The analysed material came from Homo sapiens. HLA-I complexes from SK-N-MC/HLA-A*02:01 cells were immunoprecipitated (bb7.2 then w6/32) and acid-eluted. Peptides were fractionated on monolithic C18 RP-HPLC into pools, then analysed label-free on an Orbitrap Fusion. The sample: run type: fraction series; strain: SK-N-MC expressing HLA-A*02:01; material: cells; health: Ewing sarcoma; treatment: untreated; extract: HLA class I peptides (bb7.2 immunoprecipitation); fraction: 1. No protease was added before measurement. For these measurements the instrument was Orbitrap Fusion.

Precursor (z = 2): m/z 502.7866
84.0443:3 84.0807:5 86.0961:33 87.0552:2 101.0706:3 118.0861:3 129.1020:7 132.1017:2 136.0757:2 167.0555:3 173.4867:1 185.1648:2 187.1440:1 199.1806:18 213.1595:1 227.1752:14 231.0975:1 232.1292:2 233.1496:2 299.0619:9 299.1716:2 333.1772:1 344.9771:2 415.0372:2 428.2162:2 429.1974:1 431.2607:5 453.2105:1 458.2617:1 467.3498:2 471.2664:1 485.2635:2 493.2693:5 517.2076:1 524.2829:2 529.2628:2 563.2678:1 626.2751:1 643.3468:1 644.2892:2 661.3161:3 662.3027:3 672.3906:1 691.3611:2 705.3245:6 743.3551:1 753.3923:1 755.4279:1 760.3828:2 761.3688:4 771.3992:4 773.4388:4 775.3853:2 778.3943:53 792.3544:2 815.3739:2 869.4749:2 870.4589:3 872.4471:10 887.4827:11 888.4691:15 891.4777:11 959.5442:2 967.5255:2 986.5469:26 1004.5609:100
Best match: ILSKTETNV
Reliability: high
Elemental formula: C43H77N11O16
Calculated monoisotopic mass: 1003.5550 Da
Precursor mass error: +3.7 ppm
Bonds covered: 7 of 8
Taxon: Homo sapiens
Measured neutral mass: 1003.559 Da
Residues whose order the peaks leave open: T5-E6
Explained peaks: 84.04: imm E-H2O, 84.08: imm K-NH3, 86.10: imm L/I, 87.06: imm N, 118.09: y1, 199.18: a2, 227.18: b2, 232.13: y2, 333.18: y3, 563.27: y5, 672.39: b6, 691.36: y6, 755.43: b7-H2O, 760.38: y7-H2O, 761.37: y7-NH3, 773.44: b7, 778.39: y7, 869.47: b8-H2O, 870.46: b8-NH3, 887.48: b8, 891.48: y8, 1004.56: parent
Likely co-fragmented peptide: KTIDGQQTI/2 at m/z 502.28, with 132.10: y1, 233.15: y2, 458.26: b4, 661.32: y6, 771.40: b7, 872.45: b8